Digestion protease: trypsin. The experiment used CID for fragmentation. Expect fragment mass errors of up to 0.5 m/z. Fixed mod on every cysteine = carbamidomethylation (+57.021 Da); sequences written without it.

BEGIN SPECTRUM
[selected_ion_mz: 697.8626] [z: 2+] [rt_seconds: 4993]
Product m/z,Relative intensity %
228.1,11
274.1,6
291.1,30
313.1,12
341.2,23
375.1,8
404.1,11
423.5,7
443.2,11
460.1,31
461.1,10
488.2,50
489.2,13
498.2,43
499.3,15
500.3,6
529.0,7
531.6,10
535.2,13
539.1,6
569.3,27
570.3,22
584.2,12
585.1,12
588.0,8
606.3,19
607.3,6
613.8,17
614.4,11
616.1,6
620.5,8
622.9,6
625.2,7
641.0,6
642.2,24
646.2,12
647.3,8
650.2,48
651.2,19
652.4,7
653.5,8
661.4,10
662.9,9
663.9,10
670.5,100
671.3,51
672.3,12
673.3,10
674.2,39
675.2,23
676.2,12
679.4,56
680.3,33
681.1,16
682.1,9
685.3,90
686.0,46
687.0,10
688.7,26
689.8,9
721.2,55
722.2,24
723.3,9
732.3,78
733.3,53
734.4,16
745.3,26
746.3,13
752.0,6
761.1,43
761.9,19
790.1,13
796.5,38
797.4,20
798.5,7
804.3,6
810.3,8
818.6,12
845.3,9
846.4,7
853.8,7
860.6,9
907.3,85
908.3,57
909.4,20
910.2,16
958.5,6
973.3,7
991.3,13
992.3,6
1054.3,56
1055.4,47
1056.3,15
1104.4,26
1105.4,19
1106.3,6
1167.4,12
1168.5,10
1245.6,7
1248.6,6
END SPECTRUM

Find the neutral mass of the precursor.
Applying (m/z − 1.00728) × 2 yields 1393.711 Da.

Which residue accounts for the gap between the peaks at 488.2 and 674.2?
The spacing comes out at 186.0. That corresponds to tryptophan (W), residue mass 186.1.

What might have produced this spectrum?
GGILFWADMLGSK
Assignment confidence: 99%

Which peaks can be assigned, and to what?
b3 at 228.1 | y3-NH3 at 274.1 | y3 at 291.1 | a4 at 313.1 | b4 at 341.2 | y4 at 404.1 | a5 at 460.1 | b5 at 488.2 | b5 M+1 at 489.2 | y5 at 535.2 | y10++ at 584.2 | a6 at 646.2 | y6 at 650.2 | y6 M+1 at 651.2 | b6 at 674.2 | p-H2O++ at 688.7 | y7 at 721.2 | y7 M+1 at 722.2 | b7 at 745.3 | b7 M+1 at 746.3 | y8 at 907.3 | y8 M+1 at 908.3 | b9-H2O at 973.3 | b9 at 991.3 | b9 M+1 at 992.3 | y9 at 1054.3 | y9 M+1 at 1055.4 | b10 at 1104.4 | b10 M+1 at 1105.4 | y10 at 1167.4 | y10 M+1 at 1168.5 | b12 at 1248.6

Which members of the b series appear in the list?
b3, b4, b5, b6, b7, b9, b10 and b12.

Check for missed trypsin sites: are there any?
No missed sites.

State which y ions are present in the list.
y3, y4, y5, y6, y7, y8, y9 and y10.

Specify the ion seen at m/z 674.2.
The m/z 674.2 peak is b6, meaning the first 6 residues (GGILFW), charge 1+.